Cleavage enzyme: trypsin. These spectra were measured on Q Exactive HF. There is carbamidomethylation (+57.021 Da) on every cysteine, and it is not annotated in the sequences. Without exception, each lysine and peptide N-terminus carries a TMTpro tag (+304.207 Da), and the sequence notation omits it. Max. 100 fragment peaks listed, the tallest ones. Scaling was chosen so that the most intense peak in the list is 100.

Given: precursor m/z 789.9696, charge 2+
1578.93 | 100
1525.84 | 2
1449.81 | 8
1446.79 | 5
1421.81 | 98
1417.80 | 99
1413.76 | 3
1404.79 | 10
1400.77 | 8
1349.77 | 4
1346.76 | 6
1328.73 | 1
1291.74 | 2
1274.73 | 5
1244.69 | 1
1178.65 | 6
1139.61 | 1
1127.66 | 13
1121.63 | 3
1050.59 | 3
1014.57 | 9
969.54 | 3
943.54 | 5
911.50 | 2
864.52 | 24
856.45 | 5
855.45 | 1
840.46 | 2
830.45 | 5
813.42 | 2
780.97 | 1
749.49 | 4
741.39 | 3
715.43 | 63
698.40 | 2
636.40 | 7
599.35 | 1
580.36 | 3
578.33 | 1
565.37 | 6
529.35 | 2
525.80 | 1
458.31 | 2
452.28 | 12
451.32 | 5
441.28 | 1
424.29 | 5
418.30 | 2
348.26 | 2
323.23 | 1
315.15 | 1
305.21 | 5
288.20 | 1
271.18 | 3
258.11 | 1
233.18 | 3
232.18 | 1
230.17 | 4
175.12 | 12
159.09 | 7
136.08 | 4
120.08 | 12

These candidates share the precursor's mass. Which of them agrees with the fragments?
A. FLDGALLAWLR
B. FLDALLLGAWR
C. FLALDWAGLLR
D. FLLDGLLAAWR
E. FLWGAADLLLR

Best fit: C
The matched b and y ions number 7 for A, 7 for B, 18 for C, 5 for D and 8 for E.

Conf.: firm, 99%
Explained peaks: imm F 120.08, imm W 159.09, y1 175.12, y2-NH3 271.18, y2 288.20, tag ion 305.21, int. WAG 315.15, a1 424.29, y4-NH3 441.28, b1 452.28, y4 458.31, y5 529.35, b2 565.37, b3 636.40, y6-NH3 698.40, y6 715.43, b4 749.49, prec-H2O^2+ 780.97, y7-NH3 813.42, y7 830.45, b5 864.52, y8 943.54, y9 1014.57, b6 1050.59, b7 1121.63, y10 1127.66, b8 1178.65, b9 1291.74, prec 1578.93